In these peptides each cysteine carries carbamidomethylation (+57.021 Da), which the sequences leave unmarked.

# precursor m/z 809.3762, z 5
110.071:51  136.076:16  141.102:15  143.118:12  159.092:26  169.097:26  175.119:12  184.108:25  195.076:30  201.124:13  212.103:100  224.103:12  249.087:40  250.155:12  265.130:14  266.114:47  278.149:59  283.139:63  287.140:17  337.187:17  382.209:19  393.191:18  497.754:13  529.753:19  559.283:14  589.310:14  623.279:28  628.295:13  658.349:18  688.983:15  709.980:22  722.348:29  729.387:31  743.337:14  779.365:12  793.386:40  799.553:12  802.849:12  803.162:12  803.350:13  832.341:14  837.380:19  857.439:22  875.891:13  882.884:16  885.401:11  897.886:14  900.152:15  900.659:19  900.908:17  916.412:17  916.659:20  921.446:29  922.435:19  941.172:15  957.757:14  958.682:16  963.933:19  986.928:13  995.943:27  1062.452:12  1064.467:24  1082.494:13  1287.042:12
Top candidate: NPAVYNFTHQGAGLNMTVHSALDSDEQSHQAVTEAM(ox)R
Probability correct: 90%
PTMs: oxidation on M36 | Chemical formula: C169H260N52O60S2 | Calculated mass: 4041.8334 Da | Mass error: +2.8 ppm | Intensity explained: 58% | Source protein: Unconventional myosin-Ig (MYO1G, B0I1T2) | Location: 224-260 | Measured neutral mass: 4041.845 Da | Stretches of unproven order: N1-P2, Y5-Q10, G11-V18, S20-D23, S24-S28, T33-E34, A35-M36
Fragment ions: 175.119 y1; 393.191 y3; 623.279 y5; 722.348 y6; 793.386 y7; 921.446 y8; 529.753 y9++; 802.849 y14++; 995.943 y18++; 1064.467 y19++; 709.980 y19+++; 957.757 y27+++; 212.103 b2; 283.139 b3; 382.209 b4; 559.283 y5-CH4SO; 658.349 y6-CH4SO; 729.387 y7-CH4SO; 497.754 y9-CH4SO++; 628.295 y11-H2O++; 986.928 y18-H2O++; 195.076 b2-NH3; 265.130 b3-H2O; 266.114 b3-NH3; 184.108 a2; 141.102 internal PA-CO; 169.097 internal PA; 201.124 internal TV; 110.071 immonium H; 136.076 immonium Y; 803.350 y14++ M+1

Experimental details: The sample was sourced from Homo sapiens. Sample conditions: clinical group: histologically normal; time: adult; material: B cells; extract: basic reversed-phase peptide fractionation; method: basic reversed-phase fractionation, LTQ Orbitrap Elite; fraction: 16. Digestion enzyme: trypsin. For these spectra the fragmentation method was HCD.